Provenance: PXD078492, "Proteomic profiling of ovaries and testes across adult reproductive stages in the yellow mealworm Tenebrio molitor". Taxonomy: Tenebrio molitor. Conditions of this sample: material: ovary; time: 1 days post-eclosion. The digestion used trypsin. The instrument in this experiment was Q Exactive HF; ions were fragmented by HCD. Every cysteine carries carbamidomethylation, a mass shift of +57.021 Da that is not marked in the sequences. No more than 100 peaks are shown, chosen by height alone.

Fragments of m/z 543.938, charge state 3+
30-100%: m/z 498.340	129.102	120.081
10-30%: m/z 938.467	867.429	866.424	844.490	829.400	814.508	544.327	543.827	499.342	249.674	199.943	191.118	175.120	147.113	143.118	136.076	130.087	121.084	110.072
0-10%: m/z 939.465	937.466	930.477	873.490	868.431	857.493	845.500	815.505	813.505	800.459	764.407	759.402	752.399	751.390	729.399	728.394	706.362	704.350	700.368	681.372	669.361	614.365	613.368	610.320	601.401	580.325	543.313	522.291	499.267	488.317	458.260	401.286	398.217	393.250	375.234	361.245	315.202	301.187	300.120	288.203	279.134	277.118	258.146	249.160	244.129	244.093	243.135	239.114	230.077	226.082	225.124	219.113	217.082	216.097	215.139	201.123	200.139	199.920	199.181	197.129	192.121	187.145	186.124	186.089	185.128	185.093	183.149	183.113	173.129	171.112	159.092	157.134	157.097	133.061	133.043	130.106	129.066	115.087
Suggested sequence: KDTLQNTCFEFVK [99%]
PTMs: only the fixed ones; Explained intensity: 28%; Observed mass: 1628.792 Da
Peak assignments:
imm. F	120.081
imm. F isotope	121.084
y1-H2O	129.102
y1-NH3	130.087
y1-H2O isotope	130.106
imm. C(cam)	133.043
y1	147.113
y3 2+	197.129
b2	244.129
y3	393.250
b4	458.260
y4	522.291
y5	669.361
b6	700.368
y6	829.400